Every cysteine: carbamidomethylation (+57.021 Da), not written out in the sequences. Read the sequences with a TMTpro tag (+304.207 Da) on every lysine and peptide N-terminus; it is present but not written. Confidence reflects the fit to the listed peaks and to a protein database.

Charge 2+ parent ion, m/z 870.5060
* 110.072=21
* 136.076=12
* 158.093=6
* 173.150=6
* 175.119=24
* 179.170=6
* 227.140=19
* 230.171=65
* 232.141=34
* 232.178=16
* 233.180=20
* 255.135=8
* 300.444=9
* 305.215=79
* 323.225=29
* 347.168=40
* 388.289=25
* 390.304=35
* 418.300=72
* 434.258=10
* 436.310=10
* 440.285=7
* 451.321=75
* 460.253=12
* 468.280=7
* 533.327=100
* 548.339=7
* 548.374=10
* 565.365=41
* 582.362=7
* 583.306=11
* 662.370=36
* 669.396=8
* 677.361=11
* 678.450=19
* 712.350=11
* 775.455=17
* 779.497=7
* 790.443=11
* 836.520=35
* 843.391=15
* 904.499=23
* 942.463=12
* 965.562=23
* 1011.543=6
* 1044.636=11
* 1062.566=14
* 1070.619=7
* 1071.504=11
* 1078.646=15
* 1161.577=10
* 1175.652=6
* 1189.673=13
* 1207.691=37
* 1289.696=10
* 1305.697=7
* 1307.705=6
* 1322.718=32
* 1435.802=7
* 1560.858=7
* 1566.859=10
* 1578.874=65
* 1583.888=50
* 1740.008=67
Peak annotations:
ion	m/z
y1	451.32
y2	565.37
y3	678.45
y4	779.50
y5	836.52
y6	965.56
y7	1078.65
y8	1207.69
y9	1322.72
b1	418.30
b2	533.33
b3	662.37
b4	775.46
b5	904.50
b7	1062.57
b8	1175.65
b9	1289.70
y2-NH3	548.34
y8-H2O	1189.67
y9-NH3	1305.70
a1	390.30
precursor	1740.01
intact tag	305.22
Putative peptide: LN[Deamidated]EIEGTLNK (prob. 0.99)
Elemental formula: C64[13C]14H132N14[15N]4O25 | Share of listed intensity explained: 53% | Backbone bonds with an ion: 9 of 9 | Protein: Laminin subunit gamma-1 (LAMC1, P11047) | Protein's organism: Homo sapiens | Measured neutral mass: 1738.997 Da | Order not shown by the fragments: none

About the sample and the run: The sample under study is from Homo sapiens. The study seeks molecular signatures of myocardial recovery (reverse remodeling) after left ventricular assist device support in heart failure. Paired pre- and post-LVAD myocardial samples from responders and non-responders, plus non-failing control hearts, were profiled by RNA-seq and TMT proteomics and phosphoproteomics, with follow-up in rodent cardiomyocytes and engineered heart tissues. Proteolysis was carried out with trypsin. Spectra were acquired on Q Exactive HF-X. Peaks come from MaxQuant's processed lists, in which most multiply charged fragments are given as 1+.